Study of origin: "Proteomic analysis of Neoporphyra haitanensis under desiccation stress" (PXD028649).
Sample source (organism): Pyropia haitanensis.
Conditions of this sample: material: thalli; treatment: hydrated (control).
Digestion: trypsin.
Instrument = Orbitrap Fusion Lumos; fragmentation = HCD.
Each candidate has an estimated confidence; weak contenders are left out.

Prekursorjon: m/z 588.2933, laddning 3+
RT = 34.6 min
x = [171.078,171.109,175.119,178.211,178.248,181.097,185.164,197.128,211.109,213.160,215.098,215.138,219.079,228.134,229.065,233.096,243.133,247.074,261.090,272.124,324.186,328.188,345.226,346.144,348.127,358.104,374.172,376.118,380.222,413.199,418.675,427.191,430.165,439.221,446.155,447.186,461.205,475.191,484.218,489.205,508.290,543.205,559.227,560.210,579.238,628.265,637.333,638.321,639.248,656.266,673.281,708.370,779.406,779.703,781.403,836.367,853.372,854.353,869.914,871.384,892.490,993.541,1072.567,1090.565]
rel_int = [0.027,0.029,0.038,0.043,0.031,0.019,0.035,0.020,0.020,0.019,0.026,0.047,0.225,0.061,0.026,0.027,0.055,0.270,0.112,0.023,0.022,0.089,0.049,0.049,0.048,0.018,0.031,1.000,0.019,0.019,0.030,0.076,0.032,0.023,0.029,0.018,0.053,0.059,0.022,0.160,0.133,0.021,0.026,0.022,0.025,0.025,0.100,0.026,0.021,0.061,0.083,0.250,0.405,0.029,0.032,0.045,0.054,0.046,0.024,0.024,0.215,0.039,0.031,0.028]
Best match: INTDDNPTIAAEYGIR
Chance of being right: 0.99
Chemical formula: C75H119N21O28
Calculated monoisotopic mass: 1761.8533 Da
Precursor mass error: +2.7 ppm
Cleavages seen: 10 of 15
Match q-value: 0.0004
From protein: Thioredoxin (trxA, P50254)
Position in protein: 57-72
Precursor neutral mass: 1761.858 Da
Peak labels:
y1	175.119
y3	345.226
y4	508.290
y5	637.333
y6	708.370
y7	779.406
y8	892.490
y9	993.541
b2	228.134
b6	673.281
b8	871.384
b2-NH3	211.109
b8-H2O	853.372
b8-NH3	854.353
int AAE	272.124
int NTDD	446.155